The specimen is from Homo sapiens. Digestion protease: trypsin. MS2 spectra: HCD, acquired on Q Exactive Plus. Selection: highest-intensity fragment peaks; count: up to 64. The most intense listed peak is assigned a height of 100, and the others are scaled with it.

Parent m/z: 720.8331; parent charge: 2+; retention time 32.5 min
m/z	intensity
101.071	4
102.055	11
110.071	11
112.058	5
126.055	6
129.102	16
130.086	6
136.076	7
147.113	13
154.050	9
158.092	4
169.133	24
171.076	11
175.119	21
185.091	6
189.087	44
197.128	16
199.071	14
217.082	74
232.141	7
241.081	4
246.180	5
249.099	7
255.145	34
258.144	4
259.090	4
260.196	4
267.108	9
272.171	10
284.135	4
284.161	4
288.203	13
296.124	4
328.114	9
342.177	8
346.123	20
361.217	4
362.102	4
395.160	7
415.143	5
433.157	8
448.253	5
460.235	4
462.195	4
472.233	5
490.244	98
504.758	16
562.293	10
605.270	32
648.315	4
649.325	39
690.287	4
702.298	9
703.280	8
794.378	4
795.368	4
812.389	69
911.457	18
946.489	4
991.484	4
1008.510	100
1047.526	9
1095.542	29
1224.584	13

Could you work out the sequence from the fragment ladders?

Given a precursor m/z of 720.8331 and a charge of 2+, the neutral mass equals 1439.652 Da.

Reading the y ions from the C-terminus, with water plus a proton (19.018) as the start:
y1 175.119: +156.101 = R
y? 361.217: +186.098 = a gap (could be W, or S + V, in either order)
y? 448.253: +87.036 = S
y? 562.293: +114.040 = N
y? 649.325: +87.032 = S
y? 812.389: +163.064 = Y
y? 911.457: +99.068 = V
y? 1008.510: +97.053 = P
y? 1095.542: +87.032 = S
y? 1224.584: +129.042 = E
Gap between the last y ion and the whole peptide (MH+): 216.07 = a gap (could be D + T, or E + S, in either order)

From the N-terminus, the b series, with one proton (1.007) as its origin:
b2 217.082: +216.075 = a gap (could be D + T, or E + S, in either order)
b3 346.123: +129.041 = E
b4 433.157: +87.034 = S

Reading, N- to C-terminus: [216.075]ESPVYSNS[186.098]R (unresolved stretches are given as masses).

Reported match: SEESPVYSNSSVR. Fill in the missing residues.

- SE: calculated 216.075, observed 216.075
- SV: calculated 186.100, observed 186.098
Calculated mass 1439.653 Da; observed 1439.652 Da.

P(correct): 99%
Assigned peaks:
* 102.055 = E immonium
* 136.076 = Y immonium
* 158.092 = y1-NH3
* 169.133 = internal PV-CO
* 175.119 = y1
* 185.091 = internal SP
* 189.087 = a2
* 197.128 = internal PV
* 199.071 = b2-H2O
* 217.082 = b2
* 241.081 = internal EE-H2O
* 259.090 = internal EE
* 284.161 = internal SPV
* 328.114 = b3-H2O
* 346.123 = b3
* 361.217 = y3
* 415.143 = b4-H2O
* 433.157 = b4
* 448.253 = y4
* 504.758 = y9^2
* 562.293 = y5
* 649.325 = y6
* 794.378 = y7-H2O
* 795.368 = y7-NH3
* 812.389 = y7
* 911.457 = y8
* 991.484 = y9-NH3
* 1008.510 = y9
* 1095.542 = y10
* 1224.584 = y11